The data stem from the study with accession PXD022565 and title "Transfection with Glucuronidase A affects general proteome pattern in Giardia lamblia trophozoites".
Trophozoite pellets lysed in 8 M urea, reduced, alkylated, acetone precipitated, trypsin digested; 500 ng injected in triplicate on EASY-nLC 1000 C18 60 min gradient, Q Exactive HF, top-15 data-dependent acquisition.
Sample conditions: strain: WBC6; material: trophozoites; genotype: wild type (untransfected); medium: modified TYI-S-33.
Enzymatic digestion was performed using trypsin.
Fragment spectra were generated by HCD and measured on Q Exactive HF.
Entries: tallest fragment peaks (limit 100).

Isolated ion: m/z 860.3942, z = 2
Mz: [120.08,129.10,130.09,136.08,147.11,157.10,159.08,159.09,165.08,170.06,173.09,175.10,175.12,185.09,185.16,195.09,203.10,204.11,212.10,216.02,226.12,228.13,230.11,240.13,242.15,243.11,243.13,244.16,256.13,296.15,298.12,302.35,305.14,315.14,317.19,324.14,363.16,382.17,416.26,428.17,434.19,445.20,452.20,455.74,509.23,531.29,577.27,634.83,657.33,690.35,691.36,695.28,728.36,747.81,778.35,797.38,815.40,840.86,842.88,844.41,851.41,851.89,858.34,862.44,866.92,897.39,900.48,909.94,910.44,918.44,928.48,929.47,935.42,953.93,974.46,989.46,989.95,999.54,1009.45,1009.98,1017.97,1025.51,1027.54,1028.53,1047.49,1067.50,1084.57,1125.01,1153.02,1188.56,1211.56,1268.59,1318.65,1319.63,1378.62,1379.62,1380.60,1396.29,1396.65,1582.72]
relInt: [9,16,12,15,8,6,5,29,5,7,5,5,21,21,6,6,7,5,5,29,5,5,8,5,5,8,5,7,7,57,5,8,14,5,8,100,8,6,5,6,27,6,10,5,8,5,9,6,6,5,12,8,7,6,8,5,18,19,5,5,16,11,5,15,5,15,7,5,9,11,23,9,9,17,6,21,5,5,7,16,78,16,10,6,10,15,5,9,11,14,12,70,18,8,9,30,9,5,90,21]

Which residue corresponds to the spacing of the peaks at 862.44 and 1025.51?
Peak-to-peak difference 163.07; matches tyrosine (Y), residue mass 163.06.

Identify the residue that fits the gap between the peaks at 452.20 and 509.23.
For a gap of 57.03, the match is glycine (G), with residue mass 57.02.

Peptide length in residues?
15 residues long.

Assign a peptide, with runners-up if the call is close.
HWQGGEYTALMEAAR
Chance of being right: 0.90

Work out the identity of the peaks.
ion	m/z
imm Y	136.08
imm W	159.09
TA internal	173.09
y1	175.12
QGG internal	243.11
a2	296.15
WQ internal	315.14
y3	317.19
b2	324.14
b3-H2O	434.19
ALME internal	445.20
b3	452.20
b4	509.23
y5	577.27
y6	690.35
b6	695.28
parent-H2O++	851.41
parent-NH3++	851.89
b7	858.34
y8	862.44
y9	1025.51
y11	1211.56
y12	1268.59
y13-H2O	1378.62
y13-NH3	1379.62
y13	1396.65
y14	1582.72